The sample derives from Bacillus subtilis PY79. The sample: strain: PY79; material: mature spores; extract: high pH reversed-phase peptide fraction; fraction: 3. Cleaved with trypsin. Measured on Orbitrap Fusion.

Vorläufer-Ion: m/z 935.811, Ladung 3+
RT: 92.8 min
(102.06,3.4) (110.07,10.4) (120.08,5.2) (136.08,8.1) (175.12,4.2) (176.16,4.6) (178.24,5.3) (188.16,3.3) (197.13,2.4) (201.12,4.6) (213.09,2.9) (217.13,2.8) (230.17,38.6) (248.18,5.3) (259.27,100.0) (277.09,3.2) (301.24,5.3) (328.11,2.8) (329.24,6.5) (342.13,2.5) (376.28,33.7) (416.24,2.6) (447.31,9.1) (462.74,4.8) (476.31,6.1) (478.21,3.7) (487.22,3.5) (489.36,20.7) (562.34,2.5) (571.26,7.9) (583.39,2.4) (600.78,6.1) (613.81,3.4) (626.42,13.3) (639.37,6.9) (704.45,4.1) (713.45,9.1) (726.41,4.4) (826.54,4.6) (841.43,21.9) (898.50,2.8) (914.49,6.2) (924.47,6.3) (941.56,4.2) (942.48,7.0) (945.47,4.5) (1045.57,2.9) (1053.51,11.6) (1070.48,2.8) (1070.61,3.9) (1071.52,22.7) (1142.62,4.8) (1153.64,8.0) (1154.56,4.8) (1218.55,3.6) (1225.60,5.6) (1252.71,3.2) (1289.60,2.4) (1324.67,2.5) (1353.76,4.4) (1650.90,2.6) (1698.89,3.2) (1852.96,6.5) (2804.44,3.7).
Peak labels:
376.28,y1 +K[+229.1629]
489.36,y2 +L
626.42,y3 +H
713.45,y4 +S
826.54,y5 +L
941.56,y6 +D
1070.61,y7 +E
329.24,b1 +[+229.1629]-V
476.31,b2 +F
639.37,b3 +Y
726.41,b4 +S
841.43,b5 +D
942.48,b6 +T
1071.52,b7 +E
1218.55,b8 +M[+15.9949]
1289.60,b9 +A
1153.64,y8-CH4SO
1252.71,y9-CH4SO
1353.76,y10-CH4SO
924.47,b6-H2O
1053.51,b7-H2O
1154.56,b8-CH4SO
1225.60,b9-CH4SO
1324.67,b10-CH4SO
301.24,a1
914.49,a6
201.12,int VT
277.09,int EM[+15.9949]
102.06,E immonium
110.07,H immonium
120.08,F immonium
136.08,Y immonium
230.17,tag ion
Candidate: [+229.1629]-VFYSDTEM[+15.9949]AVTVM[+15.9949]EDLSHLK[+229.1629] (confidence 99%)
Formula: C118[13C]8H199N25[15N]2O40S2; Calculated monoisotopic mass: 2804.4018 Da; Intensity explained: 58%; Protein: Methylthioribose kinase (mtnK, O31663); Residues: 102-121; Neutral mass: 2804.411 Da; Order taken from the database: V10-M13